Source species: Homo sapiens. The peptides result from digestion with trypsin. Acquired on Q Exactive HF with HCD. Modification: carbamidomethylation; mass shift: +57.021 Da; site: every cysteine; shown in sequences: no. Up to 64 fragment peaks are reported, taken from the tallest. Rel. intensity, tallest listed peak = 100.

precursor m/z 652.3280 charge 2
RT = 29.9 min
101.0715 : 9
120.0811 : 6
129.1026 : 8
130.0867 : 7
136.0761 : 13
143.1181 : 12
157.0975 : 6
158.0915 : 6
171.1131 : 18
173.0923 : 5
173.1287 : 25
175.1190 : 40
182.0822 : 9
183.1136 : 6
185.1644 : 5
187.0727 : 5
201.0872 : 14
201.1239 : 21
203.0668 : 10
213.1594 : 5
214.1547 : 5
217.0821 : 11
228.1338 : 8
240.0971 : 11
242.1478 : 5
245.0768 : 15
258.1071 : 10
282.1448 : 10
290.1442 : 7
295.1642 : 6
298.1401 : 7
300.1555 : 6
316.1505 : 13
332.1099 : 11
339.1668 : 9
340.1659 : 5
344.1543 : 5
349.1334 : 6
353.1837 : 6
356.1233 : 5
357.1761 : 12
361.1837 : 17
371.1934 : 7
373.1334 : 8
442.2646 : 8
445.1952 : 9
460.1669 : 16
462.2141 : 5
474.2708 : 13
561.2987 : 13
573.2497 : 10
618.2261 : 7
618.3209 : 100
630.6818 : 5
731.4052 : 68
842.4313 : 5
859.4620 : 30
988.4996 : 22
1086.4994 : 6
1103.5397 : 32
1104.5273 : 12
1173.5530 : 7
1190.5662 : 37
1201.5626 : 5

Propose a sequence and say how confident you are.
1) ISDEQLGSIADR (confidence 0.99)

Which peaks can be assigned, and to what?
101.0715 Imm-Q, 143.1181 int LG-CO, 158.0915 y1-NH3, 171.1131 int LG, 173.1287 a2, 175.1190 y1, 183.1136 b2-H2O, 187.0727 int AD, 201.1239 b2, 203.0668 int SD, 214.1547 int QL-CO, 217.0821 int DE-CO, 240.0971 int EQ-H2O, 242.1478 int QL, 245.0768 int DE, 258.1071 int EQ, 290.1442 y2, 298.1401 b3-H2O, 300.1555 int IAD, 316.1505 b3, 332.1099 int SDE, 344.1543 y3-NH3, 353.1837 int EQL-H2O, 361.1837 y3, 371.1934 int EQL, 373.1334 int DEQ, 445.1952 b4, 460.1669 int SDEQ, 474.2708 y4, 561.2987 y5, 573.2497 b5, 618.3209 y6, 731.4052 y7, 842.4313 y8-NH3, 859.4620 y8, 988.4996 y9, 1086.4994 y10-NH3, 1103.5397 y10, 1173.5530 y11-NH3, 1190.5662 y11

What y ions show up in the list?
y1, y2, y3, y4, y5, y6, y7, y8, y9, y10 and y11.

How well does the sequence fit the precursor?
The calculated m/z equals 652.3281; accordingly, the error equals -0.1 ppm.

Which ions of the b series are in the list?
b2, b3, b4 and b5.